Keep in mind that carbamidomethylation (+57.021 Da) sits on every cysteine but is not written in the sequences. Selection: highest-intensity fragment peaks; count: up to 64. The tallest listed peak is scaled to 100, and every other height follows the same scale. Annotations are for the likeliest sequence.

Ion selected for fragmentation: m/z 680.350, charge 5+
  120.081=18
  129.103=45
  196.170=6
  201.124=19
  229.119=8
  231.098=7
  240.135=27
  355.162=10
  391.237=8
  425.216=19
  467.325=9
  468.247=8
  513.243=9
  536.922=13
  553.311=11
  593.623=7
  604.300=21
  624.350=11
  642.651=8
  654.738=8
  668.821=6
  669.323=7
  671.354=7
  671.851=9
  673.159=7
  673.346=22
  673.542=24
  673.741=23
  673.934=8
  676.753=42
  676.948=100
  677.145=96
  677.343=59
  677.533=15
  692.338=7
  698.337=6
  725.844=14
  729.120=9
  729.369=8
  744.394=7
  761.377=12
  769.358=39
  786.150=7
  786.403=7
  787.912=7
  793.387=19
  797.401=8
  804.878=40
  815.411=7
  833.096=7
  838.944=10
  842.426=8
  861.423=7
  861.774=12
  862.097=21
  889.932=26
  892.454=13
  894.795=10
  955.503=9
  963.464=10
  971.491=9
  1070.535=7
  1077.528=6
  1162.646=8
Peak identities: [(425.216, "y_3 +YSR"), (553.311, "y_4 +K"), (624.350, "y_5 +A"), (842.426, "y_7 +SM"), (955.503, "y_8 +L"), (1070.535, "y_9 +D"), (604.300, "y_10^2 +H"), (668.821, "y_11^2 +E"), (725.844, "y_12^2 +N"), (769.358, "y_13^2 +S"), (513.243, "y_13^3"), (804.878, "y_14^2 +A"), (536.922, "y_14^3"), (861.423, "y_15^2 +L"), (889.932, "y_16^2 +G"), (593.623, "y_16^3"), (963.464, "y_17^2 +F"), (642.651, "y_17^3"), (1077.528, "y_19^2 +DL"), (761.377, "y_20^3 +K"), (861.774, "y_23^3 +STL"), (894.795, "y_24^3 +V"), (971.491, "y_26^3 +TE"), (815.411, "b_7"), (838.944, "b_15^2"), (240.135, "b_2-H2O"), (355.162, "b_3-H2O"), (468.247, "b_4-H2O"), (698.337, "b_6-H2O"), (797.401, "b_7-H2O"), (671.354, "b_12-H2O^2"), (676.948, "prec-NH3^5"), (201.124, "internal LS"), (229.119, "internal DL"), (231.098, "internal TE"), (120.081, "imm. F"), (669.323, "y_11^2 isotope"), (671.851, "b_12-H2O^2 isotope"), (677.145, "prec-NH3^5 isotope"), (677.343, "prec-NH3^5 2nd isotope")]
What it could be: {"EKDLTEVSTLKDLFGLASNEHDLSMAKYSR": 0.99}
Mods: none | Formula: C147H237N39O51S | Bonds covered: 19 of 29 | Species: Homo sapiens | Measured neutral mass: 3396.714 Da | Residues whose order the peaks leave open: E1-L4, T5-E6, S8-L10, D12-L13, S24-M25, Y28-R30

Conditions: Sample species: Homo sapiens. The enzyme used for digestion was trypsin. Fragmentation = HCD.